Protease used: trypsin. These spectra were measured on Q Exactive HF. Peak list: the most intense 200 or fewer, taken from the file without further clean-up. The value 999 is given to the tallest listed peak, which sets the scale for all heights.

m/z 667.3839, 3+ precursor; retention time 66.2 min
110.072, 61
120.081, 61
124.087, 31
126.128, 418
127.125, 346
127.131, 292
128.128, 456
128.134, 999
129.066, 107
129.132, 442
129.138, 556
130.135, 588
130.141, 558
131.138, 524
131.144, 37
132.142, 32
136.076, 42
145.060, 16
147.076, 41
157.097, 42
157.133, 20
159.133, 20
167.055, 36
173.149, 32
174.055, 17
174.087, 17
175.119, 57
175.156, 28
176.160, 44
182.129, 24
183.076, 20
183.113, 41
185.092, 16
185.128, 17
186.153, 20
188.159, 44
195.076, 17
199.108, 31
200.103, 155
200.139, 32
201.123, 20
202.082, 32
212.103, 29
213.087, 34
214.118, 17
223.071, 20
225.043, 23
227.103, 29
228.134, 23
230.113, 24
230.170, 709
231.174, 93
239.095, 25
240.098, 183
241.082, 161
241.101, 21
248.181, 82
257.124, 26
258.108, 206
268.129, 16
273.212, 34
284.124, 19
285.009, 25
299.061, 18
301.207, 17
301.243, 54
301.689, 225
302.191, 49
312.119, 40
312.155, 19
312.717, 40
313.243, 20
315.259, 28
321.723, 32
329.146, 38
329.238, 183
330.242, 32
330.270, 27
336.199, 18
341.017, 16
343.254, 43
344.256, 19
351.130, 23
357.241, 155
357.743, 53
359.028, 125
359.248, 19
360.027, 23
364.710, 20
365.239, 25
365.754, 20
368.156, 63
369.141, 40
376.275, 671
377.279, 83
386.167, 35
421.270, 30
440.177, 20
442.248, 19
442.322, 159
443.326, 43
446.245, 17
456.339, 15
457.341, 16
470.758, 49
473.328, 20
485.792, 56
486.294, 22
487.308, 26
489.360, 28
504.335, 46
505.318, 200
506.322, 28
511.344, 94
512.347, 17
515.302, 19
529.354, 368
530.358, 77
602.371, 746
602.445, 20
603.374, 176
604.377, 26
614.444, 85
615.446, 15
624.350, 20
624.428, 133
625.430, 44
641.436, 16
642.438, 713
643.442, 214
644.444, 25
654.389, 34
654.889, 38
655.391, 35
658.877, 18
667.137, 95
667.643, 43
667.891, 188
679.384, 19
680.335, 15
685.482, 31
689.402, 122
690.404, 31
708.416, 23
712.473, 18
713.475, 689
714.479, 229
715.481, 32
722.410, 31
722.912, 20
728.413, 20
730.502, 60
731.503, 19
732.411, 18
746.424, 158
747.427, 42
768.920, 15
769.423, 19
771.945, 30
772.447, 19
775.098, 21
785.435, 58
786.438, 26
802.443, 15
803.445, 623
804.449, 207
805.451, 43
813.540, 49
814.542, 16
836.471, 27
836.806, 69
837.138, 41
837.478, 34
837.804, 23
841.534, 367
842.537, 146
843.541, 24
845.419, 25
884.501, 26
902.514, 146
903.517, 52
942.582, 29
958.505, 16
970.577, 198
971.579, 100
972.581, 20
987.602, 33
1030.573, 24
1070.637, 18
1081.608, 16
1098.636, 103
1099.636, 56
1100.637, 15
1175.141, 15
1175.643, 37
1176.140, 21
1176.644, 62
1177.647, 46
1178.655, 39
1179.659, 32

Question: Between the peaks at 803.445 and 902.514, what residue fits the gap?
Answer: The gap amounts to 99.069; the matching residue is valine (V) at residue mass 99.068.

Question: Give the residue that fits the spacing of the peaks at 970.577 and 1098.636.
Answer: The difference is 128.059, which corresponds to glutamine (Q), residue mass 128.059.

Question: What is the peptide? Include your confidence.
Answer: [TMT6plex]-VLSLAQEQVGGSPEK[TMT6plex] 99%

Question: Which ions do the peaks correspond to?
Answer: 126.128 (reporter ion), 127.125 (reporter ion), 127.131 (reporter ion), 128.128 (reporter ion), 128.134 (reporter ion), 129.132 (reporter ion), 129.138 (reporter ion), 130.135 (reporter ion), 130.141 (reporter ion), 131.138 (reporter ion), 131.144 (reporter ion), 132.142 (reporter ion 13C), 145.060 (GS internal), 157.097 (VG internal), 157.133 (LA-CO internal), 183.113 (LS-H2O internal), 185.092 (SP internal), 185.128 (LA internal), 199.108 (PE-CO internal), 200.103 (AQ internal), 200.139 (QV-CO internal), 201.123 (LS internal), 202.082 (GGS internal), 214.118 (VGG internal), 227.103 (PE internal), 228.134 (QV internal), 230.113 (QE-CO internal), 230.170 (cleaved tag), 231.174 (cleaved tag 13C), 240.098 (QE-H2O internal), 241.101 (QE-H2O internal 13C), 258.108 (QE internal), 301.243 (a1), 301.689 (y3++), 302.191 (y3++ 13C), 329.146 (AQE internal), 329.238 (b1), 330.242 (b1 13C), 336.199 (y4-H2O++), 359.248 (y1-NH3), 364.710 (y5-H2O++), 368.156 (QEQ-H2O internal), 376.275 (y1), 377.279 (y1 13C), 386.167 (QEQ internal), 442.322 (b2), 443.326 (b2 13C), 487.308 (y2-H2O), 505.318 (y2), 506.322 (y2 13C), 511.344 (b3-H2O), 512.347 (b3-H2O 13C), 529.354 (b3), 530.358 (b3 13C), 602.371 (y3), 603.374 (y3 13C), 604.377 (y3 13C2), 614.444 (a4), 615.446 (a4 13C), 624.428 (b4-H2O), 625.430 (b4-H2O 13C), 642.438 (b4), 643.442 (b4 13C), 644.444 (b4 13C2), 685.482 (a5), 689.402 (y4), 690.404 (y4 13C), 713.475 (b5), 714.479 (b5 13C), 715.481 (b5 13C2), 728.413 (y5-H2O), 746.424 (y5), 747.427 (y5 13C), 785.435 (y6-H2O), 786.438 (y6-H2O 13C), 803.445 (y6), 804.449 (y6 13C), 805.451 (y6 13C2), 813.540 (a6), 814.542 (a6 13C), 841.534 (b6), 842.537 (b6 13C), 843.541 (b6 13C2), 884.501 (y7-H2O), 902.514 (y7), 903.517 (y7 13C), 942.582 (a7), 970.577 (b7), 971.579 (b7 13C), 972.581 (b7 13C2), 1030.573 (y8), 1070.637 (a8), 1081.608 (b8-NH3), 1098.636 (b8), 1099.636 (b8 13C), 1100.637 (b8 13C2)